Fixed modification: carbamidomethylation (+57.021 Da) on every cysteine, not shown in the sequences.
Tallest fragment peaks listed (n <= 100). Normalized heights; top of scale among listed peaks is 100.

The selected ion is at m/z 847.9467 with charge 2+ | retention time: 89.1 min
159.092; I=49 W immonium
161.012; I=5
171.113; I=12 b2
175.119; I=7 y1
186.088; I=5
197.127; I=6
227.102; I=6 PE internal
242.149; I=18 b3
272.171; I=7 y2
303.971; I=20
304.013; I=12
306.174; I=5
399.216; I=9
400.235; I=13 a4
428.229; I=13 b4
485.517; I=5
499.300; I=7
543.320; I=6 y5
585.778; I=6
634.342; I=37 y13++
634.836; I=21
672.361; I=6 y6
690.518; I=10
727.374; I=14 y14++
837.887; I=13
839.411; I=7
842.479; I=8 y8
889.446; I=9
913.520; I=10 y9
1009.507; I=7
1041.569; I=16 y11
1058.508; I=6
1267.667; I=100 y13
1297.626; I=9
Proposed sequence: GLAWPEGAAGLEGTLPR - 99%
Mods: none
Calculated monoisotopic mass: 1693.8788 Da
Matched intensity: 67%
Bonds covered: 10 of 16
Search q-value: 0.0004
Protein: BAI1 associated protein 3 (BAIAP3, A0AAA9TLY5)
Organism: Bos taurus
Neutral mass: 1693.879 Da
Residues whose order the peaks leave open: G1-L2, P5-E6, G7-A8, G10-L11, G13-L15

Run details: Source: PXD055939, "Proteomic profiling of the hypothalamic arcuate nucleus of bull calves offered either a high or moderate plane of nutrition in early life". This sample is of Bos taurus origin. The protease here was trypsin. The fragmentation method was HCD, and the measurements were made on Q Exactive HF.